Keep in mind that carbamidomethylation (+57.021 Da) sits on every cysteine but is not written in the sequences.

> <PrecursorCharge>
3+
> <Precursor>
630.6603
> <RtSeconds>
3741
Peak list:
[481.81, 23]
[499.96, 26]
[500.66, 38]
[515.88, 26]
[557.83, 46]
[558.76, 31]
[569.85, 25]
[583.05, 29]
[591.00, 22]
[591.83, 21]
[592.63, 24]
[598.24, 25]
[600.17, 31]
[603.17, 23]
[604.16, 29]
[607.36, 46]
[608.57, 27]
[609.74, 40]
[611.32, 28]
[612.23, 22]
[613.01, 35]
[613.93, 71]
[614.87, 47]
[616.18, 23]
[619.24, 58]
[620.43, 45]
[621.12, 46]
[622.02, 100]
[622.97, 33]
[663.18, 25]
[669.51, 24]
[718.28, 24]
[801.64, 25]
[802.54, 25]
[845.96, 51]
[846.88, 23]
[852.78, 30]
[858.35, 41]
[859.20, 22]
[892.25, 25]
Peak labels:
y8^2+ 481.81
b10^2+ 500.66
b11^2+ 557.83
y5 663.18
y15^2+ 852.78
b16^2+ 858.35
Proposed peptide: SVDKVEAQAADLM[Oxidation]DLLR
Estimated confidence: 99%
Chemical formula: C79H136N22O29S
Precursor mass error: +1.4 ppm
Intensity explained: 15%
Backbone bonds with an ion: 6 of 16
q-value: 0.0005
Precursor neutral mass: 1888.959 Da
Order taken from the database: S1-V2, D3-A9, M13-L16

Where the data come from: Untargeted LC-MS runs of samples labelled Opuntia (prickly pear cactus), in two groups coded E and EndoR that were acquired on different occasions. Proteolysis was carried out with trypsin. Precursor fragmentation: CID. MS2 resolution: low (0.5 m/z tolerance).